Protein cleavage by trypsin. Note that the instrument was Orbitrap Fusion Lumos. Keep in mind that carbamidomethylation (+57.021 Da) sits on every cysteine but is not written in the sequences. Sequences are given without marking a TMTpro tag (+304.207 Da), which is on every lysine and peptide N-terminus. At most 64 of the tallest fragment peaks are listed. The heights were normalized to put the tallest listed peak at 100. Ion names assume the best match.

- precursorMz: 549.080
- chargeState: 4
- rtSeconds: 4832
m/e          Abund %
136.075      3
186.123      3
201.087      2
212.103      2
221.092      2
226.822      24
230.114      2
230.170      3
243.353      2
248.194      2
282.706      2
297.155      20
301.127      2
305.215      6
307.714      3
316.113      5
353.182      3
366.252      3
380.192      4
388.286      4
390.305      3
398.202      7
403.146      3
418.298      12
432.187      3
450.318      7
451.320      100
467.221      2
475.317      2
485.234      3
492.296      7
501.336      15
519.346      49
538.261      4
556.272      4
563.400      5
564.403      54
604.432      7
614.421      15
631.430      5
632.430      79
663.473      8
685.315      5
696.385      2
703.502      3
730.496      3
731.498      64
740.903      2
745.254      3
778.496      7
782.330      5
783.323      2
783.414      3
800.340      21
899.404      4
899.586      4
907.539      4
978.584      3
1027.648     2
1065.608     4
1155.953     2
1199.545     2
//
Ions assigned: y1+ = 451.320, b3+ = 632.430, b4+ = 731.498, y2+ = 564.403, b2+ = 519.346, internal-PAQ = 297.155, b2-H2O+ = 501.336, b3-H2O+ = 614.421, b1+ = 418.298, y3+ = 663.473, internal-PAQT = 398.202, y4+ = 778.496, a3+ = 604.432, whole tag = 305.215, internal-AED = 316.113, y5+ = 907.539, internal-PAQTSA = 556.272, b6+ = 899.586, y7+ = 1065.608, a4+ = 703.502, internal-PAQTS = 485.234, internal-SAED = 403.146, y6+ = 978.584, a1+ = 390.305, y2++ = 282.706, internal-QT = 230.114, b7+ = 1027.648, internal-QT-H2O = 212.103, internal-AE = 201.087
Peptide: LTIVPAQTSAEDVLK (confidence 99%)
PTMs: only the fixed ones | Calculated monoisotopic mass: 2192.2913 Da | Share of listed intensity explained: 77% | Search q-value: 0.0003 | Neutral mass: 2192.291 Da | Residues the ladder does not order: P5-A6